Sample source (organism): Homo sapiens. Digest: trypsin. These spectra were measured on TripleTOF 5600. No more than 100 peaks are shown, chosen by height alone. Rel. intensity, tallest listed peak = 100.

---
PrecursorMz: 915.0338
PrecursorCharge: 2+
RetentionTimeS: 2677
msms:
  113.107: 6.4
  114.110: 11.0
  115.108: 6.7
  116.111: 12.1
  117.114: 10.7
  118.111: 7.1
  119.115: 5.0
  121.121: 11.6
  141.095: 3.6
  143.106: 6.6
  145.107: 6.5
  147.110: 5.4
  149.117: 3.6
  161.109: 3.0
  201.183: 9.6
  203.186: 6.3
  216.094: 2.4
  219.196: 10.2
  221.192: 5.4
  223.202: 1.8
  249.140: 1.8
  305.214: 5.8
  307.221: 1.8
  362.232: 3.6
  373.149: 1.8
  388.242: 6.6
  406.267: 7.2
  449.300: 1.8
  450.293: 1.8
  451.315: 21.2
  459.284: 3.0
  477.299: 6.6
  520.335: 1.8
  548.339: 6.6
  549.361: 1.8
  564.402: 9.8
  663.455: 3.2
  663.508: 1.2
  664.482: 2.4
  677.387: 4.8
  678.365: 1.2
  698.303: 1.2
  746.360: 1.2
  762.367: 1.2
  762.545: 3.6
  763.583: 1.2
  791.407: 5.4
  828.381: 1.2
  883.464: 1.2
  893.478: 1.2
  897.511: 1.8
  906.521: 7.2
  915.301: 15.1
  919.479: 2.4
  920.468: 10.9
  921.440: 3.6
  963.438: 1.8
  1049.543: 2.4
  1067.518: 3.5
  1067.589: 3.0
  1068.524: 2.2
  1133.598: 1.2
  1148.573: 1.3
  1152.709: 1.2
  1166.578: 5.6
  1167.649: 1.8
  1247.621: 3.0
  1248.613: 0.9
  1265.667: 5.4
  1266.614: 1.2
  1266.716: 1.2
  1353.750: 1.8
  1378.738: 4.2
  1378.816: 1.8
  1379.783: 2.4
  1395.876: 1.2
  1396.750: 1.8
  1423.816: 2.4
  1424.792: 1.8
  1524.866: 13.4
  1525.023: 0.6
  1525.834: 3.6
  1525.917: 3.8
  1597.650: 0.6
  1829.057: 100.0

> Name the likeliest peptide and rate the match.
[+304.2054]-TAAENEFVVLK[+304.2054]
Probability correct: 99%

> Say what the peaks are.
113.11  reporter
114.11  reporter
115.11  reporter
116.11  reporter
117.11  reporter
118.11  reporter
119.12  reporter
121.12  reporter
305.21  cleaved tag
406.27  b1
449.30  a2
451.32  y1
459.28  b2-H2O
477.30  b2
520.34  a3
548.34  b3
564.40  y2
677.39  b4
762.55  y4
791.41  b5
906.52  precursor-NH3++
920.47  b6
1049.54  b7-H2O
1067.52  b7
1068.52  b7 M+1
1148.57  b8-H2O
1152.71  y7
1166.58  b8
1265.67  b9
1378.74  b10
1423.82  y10
1829.06  precursor